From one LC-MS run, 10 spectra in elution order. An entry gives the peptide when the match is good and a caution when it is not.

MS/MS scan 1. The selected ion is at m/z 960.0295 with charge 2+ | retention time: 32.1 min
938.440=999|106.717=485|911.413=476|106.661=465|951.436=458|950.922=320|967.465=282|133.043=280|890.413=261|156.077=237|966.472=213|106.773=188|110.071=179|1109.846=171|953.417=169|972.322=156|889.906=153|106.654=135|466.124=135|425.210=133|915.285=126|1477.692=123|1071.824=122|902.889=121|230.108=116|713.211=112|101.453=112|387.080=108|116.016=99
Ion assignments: none
Suggested sequence: unidentified
Measured neutral mass: 1918.044 Da

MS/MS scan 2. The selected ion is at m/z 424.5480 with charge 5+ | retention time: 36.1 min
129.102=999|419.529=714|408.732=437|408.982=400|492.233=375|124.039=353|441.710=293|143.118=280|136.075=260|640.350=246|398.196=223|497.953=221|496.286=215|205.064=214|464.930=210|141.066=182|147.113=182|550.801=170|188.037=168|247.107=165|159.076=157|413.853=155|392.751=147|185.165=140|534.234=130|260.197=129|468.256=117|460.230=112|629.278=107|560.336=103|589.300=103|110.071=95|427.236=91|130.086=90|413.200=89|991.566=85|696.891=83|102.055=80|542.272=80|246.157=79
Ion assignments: none
Suggested sequence: none found
Measured neutral mass: 2117.704 Da

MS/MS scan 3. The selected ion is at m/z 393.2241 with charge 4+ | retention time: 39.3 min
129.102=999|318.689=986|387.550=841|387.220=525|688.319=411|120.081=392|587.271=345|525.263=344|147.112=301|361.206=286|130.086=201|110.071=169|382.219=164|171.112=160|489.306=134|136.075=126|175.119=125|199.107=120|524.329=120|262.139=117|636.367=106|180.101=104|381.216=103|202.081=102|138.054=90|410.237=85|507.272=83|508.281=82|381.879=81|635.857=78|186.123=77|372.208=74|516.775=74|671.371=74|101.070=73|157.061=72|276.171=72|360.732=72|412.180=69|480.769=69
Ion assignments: none
Suggested sequence: no reliable match
Measured neutral mass: 1568.867 Da

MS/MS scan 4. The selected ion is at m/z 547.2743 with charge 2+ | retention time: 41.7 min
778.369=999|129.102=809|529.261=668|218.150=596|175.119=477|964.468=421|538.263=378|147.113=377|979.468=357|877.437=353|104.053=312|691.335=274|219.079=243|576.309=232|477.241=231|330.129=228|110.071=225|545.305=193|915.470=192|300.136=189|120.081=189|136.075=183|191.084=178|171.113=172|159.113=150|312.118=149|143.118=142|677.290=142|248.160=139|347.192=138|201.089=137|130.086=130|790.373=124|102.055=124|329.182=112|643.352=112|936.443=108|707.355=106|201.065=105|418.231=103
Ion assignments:
  175.119 y1
  545.305 y4
  936.443 y7
  677.290 b5
  790.373 b6
  538.263 parent-NH3^2+
  102.055 imm. E
  120.081 imm. F
Suggested sequence: RFEDELQR isolated at M+1
Reliability: 0.85
Molecular formula: C46H73N15O16; Measured neutral mass: 1092.534 Da (M+1 peak)
Likely interfering peptide: MSVSDVSSQR (2+), giving b2 219.079, y4 477.241, y5 576.309, y6 691.335, y7 778.369, y8 877.437, y9 964.468

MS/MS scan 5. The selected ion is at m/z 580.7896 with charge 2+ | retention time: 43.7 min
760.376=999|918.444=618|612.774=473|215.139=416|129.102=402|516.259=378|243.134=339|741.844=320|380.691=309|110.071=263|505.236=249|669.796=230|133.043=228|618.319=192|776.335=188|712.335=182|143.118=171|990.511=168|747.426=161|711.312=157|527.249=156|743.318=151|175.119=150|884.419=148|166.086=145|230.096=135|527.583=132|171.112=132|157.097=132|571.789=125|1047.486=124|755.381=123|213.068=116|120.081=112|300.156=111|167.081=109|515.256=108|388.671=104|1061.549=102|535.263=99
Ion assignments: none
Suggested sequence: no peptide assigned
Measured neutral mass: 1159.565 Da

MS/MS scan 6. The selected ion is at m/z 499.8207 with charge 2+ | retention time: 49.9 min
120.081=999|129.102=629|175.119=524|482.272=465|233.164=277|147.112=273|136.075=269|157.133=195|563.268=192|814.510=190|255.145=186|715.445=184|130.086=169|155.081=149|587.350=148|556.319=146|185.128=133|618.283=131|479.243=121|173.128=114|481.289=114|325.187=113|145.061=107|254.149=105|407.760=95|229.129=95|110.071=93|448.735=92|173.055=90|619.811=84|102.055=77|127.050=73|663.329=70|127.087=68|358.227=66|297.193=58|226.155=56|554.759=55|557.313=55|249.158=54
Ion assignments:
  147.112 y1
  587.350 y5
  715.445 y6
  358.227 y6^2+
  814.510 y7
  407.760 y7^2+
  185.128 b2
  129.102 y1-H2O
  130.086 y1-NH3
  157.133 a2
Suggested sequence: AIVKLQQAK
Reliability: 0.70
Other possibilities: AIVKELGLR, probability 0.10
Measured neutral mass: 997.627 Da

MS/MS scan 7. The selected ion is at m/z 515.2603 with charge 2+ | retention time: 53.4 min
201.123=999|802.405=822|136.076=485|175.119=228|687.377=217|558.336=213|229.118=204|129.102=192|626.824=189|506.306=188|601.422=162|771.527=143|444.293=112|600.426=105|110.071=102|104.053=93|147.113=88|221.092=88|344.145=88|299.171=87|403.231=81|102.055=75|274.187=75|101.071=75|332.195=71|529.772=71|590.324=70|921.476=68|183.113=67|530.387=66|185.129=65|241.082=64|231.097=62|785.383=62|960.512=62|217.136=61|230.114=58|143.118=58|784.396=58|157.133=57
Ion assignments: none
Suggested sequence: no reliable match
Measured neutral mass: 1028.506 Da
Seems to contain ions of: DLDENGIVR (2+), giving y1 175.119, b2 229.118, y2 274.187, b3 344.145, y4 444.293, y5 558.336, y6 687.377, y7 802.405

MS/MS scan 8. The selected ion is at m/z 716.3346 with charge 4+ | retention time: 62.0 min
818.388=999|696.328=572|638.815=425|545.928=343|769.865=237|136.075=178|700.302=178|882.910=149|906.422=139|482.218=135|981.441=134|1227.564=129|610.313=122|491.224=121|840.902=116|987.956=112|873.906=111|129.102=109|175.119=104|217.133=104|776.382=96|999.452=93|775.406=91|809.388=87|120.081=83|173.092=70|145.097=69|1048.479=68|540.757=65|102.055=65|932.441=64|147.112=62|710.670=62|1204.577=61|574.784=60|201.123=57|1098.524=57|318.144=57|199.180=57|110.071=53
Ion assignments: none
Suggested sequence: none found
Measured neutral mass: 2861.309 Da

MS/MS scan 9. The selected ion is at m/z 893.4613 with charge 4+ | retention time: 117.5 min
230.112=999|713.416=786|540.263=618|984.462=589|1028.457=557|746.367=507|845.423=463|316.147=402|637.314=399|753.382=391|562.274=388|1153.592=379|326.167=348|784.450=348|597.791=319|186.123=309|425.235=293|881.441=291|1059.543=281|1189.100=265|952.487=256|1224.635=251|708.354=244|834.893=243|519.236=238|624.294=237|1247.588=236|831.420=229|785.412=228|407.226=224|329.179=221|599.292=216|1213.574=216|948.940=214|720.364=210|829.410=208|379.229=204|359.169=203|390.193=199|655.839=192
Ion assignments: none
Suggested sequence: none found
Measured neutral mass: 3569.816 Da

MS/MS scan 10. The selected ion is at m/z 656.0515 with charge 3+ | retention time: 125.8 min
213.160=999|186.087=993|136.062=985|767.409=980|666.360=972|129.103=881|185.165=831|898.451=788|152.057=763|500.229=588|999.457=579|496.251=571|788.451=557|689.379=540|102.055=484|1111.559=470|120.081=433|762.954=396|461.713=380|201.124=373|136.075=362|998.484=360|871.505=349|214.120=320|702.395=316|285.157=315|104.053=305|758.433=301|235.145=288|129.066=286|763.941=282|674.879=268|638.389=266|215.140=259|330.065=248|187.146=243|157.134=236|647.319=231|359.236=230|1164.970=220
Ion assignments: none
Suggested sequence: no reliable match
Measured neutral mass: 1965.133 Da
Seems to contain ions of: GQVTELGAVNVMTGIYTGR (3+), giving b2 186.087, b3 285.157, y4 496.251, y6 666.360, y7 767.409, y8 898.451, y10 1111.559

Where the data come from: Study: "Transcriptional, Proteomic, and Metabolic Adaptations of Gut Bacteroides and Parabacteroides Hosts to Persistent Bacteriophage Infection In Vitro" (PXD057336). Cleavage enzyme: trypsin. Instrument: Orbitrap Exploris 480 (fragmentation by HCD).